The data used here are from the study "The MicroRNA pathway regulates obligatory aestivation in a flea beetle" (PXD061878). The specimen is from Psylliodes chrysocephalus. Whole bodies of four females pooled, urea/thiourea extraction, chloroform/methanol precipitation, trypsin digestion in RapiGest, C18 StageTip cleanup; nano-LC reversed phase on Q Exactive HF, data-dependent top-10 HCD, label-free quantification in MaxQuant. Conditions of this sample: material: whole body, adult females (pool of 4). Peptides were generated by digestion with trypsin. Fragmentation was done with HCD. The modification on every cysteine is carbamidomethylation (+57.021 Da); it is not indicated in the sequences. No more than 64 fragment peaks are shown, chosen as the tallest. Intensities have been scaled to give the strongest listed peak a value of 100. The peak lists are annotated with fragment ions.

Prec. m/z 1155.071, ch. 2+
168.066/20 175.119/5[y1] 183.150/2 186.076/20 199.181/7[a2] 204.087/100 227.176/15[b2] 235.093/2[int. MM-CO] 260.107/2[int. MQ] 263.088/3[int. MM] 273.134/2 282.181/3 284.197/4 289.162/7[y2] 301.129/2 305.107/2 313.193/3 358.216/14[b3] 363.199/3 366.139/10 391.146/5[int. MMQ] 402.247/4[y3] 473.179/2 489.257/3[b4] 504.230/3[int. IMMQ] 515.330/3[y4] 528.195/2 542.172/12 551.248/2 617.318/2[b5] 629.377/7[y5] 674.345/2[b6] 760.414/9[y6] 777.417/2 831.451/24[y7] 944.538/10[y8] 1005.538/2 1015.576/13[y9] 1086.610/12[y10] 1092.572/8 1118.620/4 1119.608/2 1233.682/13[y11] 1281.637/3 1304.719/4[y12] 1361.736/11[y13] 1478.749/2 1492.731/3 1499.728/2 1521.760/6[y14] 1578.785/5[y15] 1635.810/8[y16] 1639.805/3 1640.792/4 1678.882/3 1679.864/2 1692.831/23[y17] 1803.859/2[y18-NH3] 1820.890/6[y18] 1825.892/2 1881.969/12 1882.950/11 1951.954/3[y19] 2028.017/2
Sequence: IIMMQGGGCGAFAAIAMNLLNR
Certainty: 99%
Modified residues: only the fixed ones
Elemental formula: C98H165N29O27S4
Calculated monoisotopic mass: 2308.1313 Da
Source protein: phosphoserine transaminase (PSYICH_LOCUS8318, A0A9P0G9T0)
Position in protein: 72-93